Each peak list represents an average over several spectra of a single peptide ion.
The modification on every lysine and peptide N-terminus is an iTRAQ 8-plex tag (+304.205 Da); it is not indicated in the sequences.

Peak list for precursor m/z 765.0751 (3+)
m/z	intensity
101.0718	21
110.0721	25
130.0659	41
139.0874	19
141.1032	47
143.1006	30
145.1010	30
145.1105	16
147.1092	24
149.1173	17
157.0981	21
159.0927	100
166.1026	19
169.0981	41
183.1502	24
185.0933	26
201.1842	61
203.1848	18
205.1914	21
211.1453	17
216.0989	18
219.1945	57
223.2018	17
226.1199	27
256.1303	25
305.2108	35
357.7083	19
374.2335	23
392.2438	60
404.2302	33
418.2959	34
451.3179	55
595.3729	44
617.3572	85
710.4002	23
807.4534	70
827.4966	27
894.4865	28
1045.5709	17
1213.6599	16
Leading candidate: SPQPLMSPAWSPDGSK
Confidence: almost certain
Modifications: only the fixed ones | Chemical formula: C88[13C]14H161N25[15N]2O30S | Backbone bonds with an ion: 10 of 15 | From protein: Tol-Pal system protein TolB (tolB, P0A855) | Residues the ladder does not order: P2-Q3, P4-L5, M6-S7, P8-A9, G14-S15
Interpreted peaks: 101.0718 is immonium Q, 141.1032 is int PA-CO, 157.0981 is int SP-CO, 159.0927 is immonium W, 169.0981 is int PA, 183.1502 is int PL-CO, 185.0933 is int SP, 211.1453 is int PL, 226.1199 is int PQ, 256.1303 is int SPA, 305.2108 is cleaved tag, 392.2438 is b1, 404.2302 is y5^2, 451.3179 is y1, 595.3729 is y3, 617.3572 is b3, 710.4002 is y4, 807.4534 is y5, 827.4966 is b5, 894.4865 is y6, 1045.5709 is b7, 1213.6599 is b9

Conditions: Species: Escherichia coli. Note that fragmentation was by HCD.